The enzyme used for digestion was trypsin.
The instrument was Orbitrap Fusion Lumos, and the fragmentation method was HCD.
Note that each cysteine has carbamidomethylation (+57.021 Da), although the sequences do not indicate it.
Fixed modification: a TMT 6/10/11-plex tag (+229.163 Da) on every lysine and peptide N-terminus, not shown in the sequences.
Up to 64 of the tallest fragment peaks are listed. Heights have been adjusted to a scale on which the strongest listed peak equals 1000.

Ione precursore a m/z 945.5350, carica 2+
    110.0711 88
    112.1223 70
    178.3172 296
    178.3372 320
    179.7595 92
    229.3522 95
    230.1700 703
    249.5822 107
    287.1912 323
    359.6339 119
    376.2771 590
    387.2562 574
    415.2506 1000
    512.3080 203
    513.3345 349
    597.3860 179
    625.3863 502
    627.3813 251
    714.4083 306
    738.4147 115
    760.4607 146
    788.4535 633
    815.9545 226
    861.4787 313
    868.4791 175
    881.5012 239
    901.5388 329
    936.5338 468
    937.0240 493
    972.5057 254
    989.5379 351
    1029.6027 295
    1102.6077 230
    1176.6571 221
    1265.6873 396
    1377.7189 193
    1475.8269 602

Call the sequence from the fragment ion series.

Precursor m/z = 945.5350, charge = 2+, neutral mass = 1889.055 Da.

y-ion series, C-terminus onward, starting at 19.018 (water plus a proton):
y1 376.2771: +357.2593 = K(+229.16)
y2 513.3345: +137.0574 = H
y3 627.3813: +114.0468 = N
y4 714.4083: +87.0270 = S
y5 861.4787: +147.0704 = F
y6 989.5379: +128.0592 = Q
y7 1102.6077: +113.0698 = L/I
y8 1265.6873: +163.0796 = Y
y10 1475.8269: +210.1396 = possibly L/I + P
Delta (MH+ - last y): 414.24 = possibly A + N, or G + Q, after taking off the terminal +229.16

b ladder, read from the N-terminal end, beginning with a proton (1.007):
b1 287.1912: +286.1839 = G with the terminal +229.16
b2 415.2506: +128.0594 = Q
b3 512.3080: +97.0574 = P
b4 625.3863: +113.0783 = L/I
b5 788.4535: +163.0672 = Y
b6 901.5388: +113.0853 = L/I
b7 1029.6027: +128.0639 = Q
b8 1176.6571: +147.0544 = F
b10 1377.7189: +201.0618 = possibly N + S
Delta mass, final b ion to full peptide (MH+ minus water): 494.33 = possibly H + K(+229.16)

The matching sequence is GQPIYIQFSNHK, which has a calculated mass of 1889.057 Da. These steps cannot tell L from I.

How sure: near certain, 99%
Annotated peaks: y1 +K 376.2771, y2 +H 513.3345, y3 +N 627.3813, y4 +S 714.4083, y5 +F 861.4787, y6 +Q 989.5379, y7 +I 1102.6077, y8 +Y 1265.6873, y10 +PI 1475.8269, y10²⁺ 738.4147, b1 +G 287.1912, b2 +Q 415.2506, b3 +P 512.3080, b4 +I 625.3863, b5 +Y 788.4535, b6 +I 901.5388, b7 +Q 1029.6027, b8 +F 1176.6571, b10 +SN 1377.7189, y6-NH3 972.5057, a2 387.2562, a5 760.4607, parent-H2O²⁺ 936.5338, parent-NH3²⁺ 937.0240, imm H 110.0711, intact tag 230.1700